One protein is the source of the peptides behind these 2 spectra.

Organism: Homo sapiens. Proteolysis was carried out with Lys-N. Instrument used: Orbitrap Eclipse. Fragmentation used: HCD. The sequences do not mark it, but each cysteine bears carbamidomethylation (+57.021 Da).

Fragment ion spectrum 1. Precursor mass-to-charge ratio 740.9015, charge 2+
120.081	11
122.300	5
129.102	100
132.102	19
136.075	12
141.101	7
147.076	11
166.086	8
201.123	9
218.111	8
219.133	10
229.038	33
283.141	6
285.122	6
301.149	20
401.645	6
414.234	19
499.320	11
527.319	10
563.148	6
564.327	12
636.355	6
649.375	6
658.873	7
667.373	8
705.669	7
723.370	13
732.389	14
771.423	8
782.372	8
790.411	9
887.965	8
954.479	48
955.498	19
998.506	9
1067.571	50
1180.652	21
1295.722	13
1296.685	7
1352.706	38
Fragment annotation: 1067.571 -> y9; 954.479 -> y8; 1352.706 -> y12; 1180.652 -> y10; 301.149 -> b3; 414.234 -> b4; 732.389 -> p-NH3^2+; 564.327 -> b10^2+; 120.081 -> immonium F; 499.320 -> a5; 527.319 -> b5; 166.086 -> y1; 283.141 -> b3-H2O
Proposed peptide: KGDIITIRTESTF (prob. 0.99)

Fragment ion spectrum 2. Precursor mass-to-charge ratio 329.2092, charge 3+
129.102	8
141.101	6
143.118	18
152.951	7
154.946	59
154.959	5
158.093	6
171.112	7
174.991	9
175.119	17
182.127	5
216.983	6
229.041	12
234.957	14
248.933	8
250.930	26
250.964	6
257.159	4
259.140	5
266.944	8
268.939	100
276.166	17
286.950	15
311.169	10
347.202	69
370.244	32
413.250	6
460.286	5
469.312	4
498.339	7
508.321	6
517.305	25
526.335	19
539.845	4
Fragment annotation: 347.202 -> y3; 370.244 -> b4; 517.305 -> y5; 526.335 -> b6; 276.166 -> y2; 175.119 -> y1; 498.339 -> a6; 158.093 -> y1-NH3; 508.321 -> b6-H2O; 182.127 -> b2-H2O; 460.286 -> y4; 259.140 -> y2-NH3; 469.312 -> b5
Proposed peptide: KALGVGLATR (prob. 0.99)

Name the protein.
Myelin P2 protein (PMP2, P02689).

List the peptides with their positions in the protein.
KALGVGLATR (22-31), KGDIITIRTESTF (46-58).

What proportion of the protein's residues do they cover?
Coverage = 23/132 residues = 17%.